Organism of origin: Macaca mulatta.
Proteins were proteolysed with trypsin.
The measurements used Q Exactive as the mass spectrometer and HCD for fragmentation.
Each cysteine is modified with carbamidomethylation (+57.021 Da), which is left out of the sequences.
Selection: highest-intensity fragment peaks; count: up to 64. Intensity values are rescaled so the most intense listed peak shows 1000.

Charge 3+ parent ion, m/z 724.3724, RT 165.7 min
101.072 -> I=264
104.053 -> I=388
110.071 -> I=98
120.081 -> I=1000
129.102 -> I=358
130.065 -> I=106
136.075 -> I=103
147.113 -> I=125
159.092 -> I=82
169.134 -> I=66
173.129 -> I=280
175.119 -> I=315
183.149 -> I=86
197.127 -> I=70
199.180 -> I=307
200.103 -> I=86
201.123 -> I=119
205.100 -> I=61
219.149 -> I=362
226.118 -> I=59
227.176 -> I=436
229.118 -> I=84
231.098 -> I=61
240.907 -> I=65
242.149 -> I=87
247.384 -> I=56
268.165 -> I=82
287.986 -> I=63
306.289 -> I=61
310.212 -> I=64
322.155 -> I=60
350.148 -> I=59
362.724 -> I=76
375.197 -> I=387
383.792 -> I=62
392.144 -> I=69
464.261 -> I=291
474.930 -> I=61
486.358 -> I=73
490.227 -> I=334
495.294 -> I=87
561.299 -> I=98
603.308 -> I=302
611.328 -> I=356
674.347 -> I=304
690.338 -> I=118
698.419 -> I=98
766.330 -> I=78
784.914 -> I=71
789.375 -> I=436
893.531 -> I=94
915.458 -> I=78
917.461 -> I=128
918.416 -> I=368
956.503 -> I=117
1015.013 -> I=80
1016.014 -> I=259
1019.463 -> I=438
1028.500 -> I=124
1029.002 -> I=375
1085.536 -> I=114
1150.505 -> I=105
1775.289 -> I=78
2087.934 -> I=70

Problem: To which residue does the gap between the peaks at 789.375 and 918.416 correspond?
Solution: Gap: 129.041 | Match: glutamate (E) | Residue mass: 129.043

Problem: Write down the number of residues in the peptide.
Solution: 20 residues.

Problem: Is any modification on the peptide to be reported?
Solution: No.

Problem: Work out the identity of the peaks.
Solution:
1019.463 → y9
789.375 → y7
227.176 → b2
104.053 → immonium M
375.197 → y3
918.416 → y8
490.227 → y4
175.119 → y1
199.180 → a2
674.347 → y6
603.308 → y5
101.072 → immonium Q
1150.505 → y10
268.165 → int(PVA)

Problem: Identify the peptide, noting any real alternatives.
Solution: ILLQGTPVAQMTEDAIDAER (99%)

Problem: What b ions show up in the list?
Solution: b2.

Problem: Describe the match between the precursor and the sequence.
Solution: The error is +0.6 ppm relative to the theoretical m/z of 724.3719.

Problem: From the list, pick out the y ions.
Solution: y1, y3, y4, y5, y6, y7, y8, y9 and y10.

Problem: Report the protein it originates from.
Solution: Complement C3 (C3, H9EXI6), residues 980 to 999; it is shared, with other genes numbering 1.